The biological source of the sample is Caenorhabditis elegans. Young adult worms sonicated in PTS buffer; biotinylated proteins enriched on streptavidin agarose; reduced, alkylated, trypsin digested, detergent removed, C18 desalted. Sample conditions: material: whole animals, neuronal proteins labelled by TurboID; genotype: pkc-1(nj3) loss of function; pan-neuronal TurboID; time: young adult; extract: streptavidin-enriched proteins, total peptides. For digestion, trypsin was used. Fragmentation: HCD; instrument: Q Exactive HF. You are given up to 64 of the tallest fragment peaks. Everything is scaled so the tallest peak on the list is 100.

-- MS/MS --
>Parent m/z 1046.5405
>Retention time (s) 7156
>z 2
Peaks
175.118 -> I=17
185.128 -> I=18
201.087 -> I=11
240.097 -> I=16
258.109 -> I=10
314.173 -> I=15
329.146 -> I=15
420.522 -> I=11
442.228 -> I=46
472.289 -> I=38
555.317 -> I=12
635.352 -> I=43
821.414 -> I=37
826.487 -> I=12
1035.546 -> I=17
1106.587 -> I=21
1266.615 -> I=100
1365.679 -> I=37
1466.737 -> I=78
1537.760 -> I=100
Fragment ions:
- 1266.615: y11
- 1537.760: y14
- 1466.737: y13
- 442.228: b4
- 635.352: y5
- 472.289: y4
- 1365.679: y12
- 821.414: y7
- 1106.587: y10
- 185.128: b2
- 175.118: y1
- 1035.546: y9
- 240.097: internal-EQ-H2O
- 329.146: internal-AEQ
- 314.173: b3
- 555.317: b5
- 201.087: internal-AE
- 258.109: internal-EQ
Ranking:
1. IAEQIATVC[+57.0215]ATLGEYPSLR	confident
Mods: carbamidomethylation on C9
Theoretical neutral mass: 2091.0670 Da
Bonds covered: 13 of 18
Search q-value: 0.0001
Taxon: Caenorhabditis elegans
Neutral mass: 2091.066 Da